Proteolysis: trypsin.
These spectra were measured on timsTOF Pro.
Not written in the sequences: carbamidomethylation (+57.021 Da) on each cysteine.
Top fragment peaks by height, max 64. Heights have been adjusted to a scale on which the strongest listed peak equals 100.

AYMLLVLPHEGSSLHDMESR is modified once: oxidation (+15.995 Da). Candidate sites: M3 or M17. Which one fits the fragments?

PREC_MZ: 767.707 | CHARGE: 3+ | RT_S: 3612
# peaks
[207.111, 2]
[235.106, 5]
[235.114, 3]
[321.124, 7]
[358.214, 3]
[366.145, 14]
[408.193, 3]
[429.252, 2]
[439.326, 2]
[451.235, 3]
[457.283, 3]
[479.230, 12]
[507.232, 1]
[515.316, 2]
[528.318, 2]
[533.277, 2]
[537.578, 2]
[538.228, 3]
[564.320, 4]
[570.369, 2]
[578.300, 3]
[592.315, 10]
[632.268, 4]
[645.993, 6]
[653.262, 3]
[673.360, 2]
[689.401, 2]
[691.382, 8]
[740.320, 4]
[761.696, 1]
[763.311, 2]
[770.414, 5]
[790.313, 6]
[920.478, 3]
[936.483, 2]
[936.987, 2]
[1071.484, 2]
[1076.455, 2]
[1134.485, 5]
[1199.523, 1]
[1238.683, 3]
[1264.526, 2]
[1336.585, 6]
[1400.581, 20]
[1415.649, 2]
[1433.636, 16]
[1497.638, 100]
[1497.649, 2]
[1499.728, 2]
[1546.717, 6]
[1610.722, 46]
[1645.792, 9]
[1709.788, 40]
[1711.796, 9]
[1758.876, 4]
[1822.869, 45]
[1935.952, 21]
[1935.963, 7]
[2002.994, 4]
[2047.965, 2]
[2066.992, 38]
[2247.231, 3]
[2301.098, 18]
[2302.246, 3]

The ion evidence from y13 at 1497.638, y14 at 1610.722 and y16 at 1822.869 matches a modified M17 and not a modification on M3. The answer is M17, corresponding to AYMLLVLPHEGSSLHDM[Oxidation]ESR.

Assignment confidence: very strong, 99%
Identified fragments: a2 (207.111), b2 (235.106), int MLL (358.214), b3 (366.145), int YML (408.193), int LLVL (439.326), a4 (451.235), int MLLV (457.283), b4 (479.230), y4 (538.228), a5 (564.320), b5 (592.315), y11(2+) (632.268), y17(3+) (645.993), y5 (653.262), b6 (691.382), y13-H2O(2+) (740.320), precursor-H2O(3+) (761.696), y6 (790.313), y10 (1134.485), y11-CH4SO (1199.523), y12-CH4SO (1336.585), y12 (1400.581), y13-CH4SO (1433.636), y13 (1497.638), y14-CH4SO (1546.717), y14 (1610.722), y15-CH4SO (1645.792), y15 (1709.788), y16-CH4SO (1758.876), y16 (1822.869), y17 (1935.963), y18-CH4SO (2002.994), y18 (2066.992), precursor (2301.098)